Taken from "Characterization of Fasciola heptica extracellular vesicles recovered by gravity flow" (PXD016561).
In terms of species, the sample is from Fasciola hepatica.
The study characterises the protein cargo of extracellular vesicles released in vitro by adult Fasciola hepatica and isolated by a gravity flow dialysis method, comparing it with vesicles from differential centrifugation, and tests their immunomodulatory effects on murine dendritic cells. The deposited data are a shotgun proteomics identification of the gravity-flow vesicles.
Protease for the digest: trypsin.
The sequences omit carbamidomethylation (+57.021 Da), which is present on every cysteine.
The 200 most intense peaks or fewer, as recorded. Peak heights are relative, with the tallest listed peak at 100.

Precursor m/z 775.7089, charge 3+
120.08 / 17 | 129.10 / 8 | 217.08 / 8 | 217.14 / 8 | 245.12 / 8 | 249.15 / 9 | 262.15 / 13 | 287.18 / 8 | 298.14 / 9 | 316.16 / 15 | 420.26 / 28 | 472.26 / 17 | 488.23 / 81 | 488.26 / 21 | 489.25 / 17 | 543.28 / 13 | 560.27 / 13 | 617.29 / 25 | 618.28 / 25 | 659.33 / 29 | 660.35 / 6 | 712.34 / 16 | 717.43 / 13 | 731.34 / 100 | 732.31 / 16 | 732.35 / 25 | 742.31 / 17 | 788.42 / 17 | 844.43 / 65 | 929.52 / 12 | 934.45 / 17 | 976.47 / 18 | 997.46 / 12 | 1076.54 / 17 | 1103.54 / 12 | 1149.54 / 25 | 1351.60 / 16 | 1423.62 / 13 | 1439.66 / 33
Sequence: SDLPFVQVSEFTMLNEPESR
Reliability: 0.90
Mods: none
Error: +2.3 ppm
Explained intensity: 45%
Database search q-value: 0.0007
Protein match: Phosphodiesterase-nucleotide pyrophosphatase (D915_001731, A0A4E0S3H1)
Residues whose order the peaks leave open: S1-L3, P4-F5, V6-V8, S9-T12, E16-E18, S19-R20
Identified fragments:
mz,ion
731.34,y6
488.23,y8(2+)
844.43,y7
1439.66,y12
617.29,y5
120.08,Imm-F
316.16,b3
560.27,b5
262.15,y2
298.14,b3-H2O